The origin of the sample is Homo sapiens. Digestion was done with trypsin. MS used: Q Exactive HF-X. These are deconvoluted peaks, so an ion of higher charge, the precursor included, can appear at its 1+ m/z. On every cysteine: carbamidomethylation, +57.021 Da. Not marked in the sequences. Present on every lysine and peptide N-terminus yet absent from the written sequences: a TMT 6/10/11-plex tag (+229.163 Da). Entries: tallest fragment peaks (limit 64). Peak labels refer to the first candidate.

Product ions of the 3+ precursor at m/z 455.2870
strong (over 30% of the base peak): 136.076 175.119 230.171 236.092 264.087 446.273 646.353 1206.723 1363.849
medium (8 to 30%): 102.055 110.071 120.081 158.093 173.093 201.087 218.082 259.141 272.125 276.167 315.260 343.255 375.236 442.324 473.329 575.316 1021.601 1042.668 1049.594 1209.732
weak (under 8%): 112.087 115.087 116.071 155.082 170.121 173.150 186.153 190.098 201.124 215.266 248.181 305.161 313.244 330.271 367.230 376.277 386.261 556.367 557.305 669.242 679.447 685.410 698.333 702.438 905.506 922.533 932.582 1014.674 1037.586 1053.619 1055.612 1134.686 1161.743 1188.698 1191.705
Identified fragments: y1 at 175.12, y3 at 679.45, y5 at 922.53, y6 at 1021.60, b1 at 343.26, b2 at 442.32, b3 at 556.37, b4 at 685.41, b5 at 1042.67, y1-NH3 at 158.09, y2-NH3 at 305.16, y5-NH3 at 905.51, a1 at 315.26, a5 at 1014.67, precursor at 1363.85, imm E at 102.06, imm R-NH3 at 112.09, imm F at 120.08, whole tag at 230.17
Top candidate: LVNEKFR (very high, 99%)
Modifications: only the fixed ones | Mass error: +0.2 ppm | Intensity explained: 34% | Backbone bonds with an ion: 6 of 6 | Source protein: Septin-9 (SEPTIN9, Q9UHD8) | Location: 486-492 | Species: Homo sapiens | Neutral mass: 1362.839 Da | Stretches of unproven order: none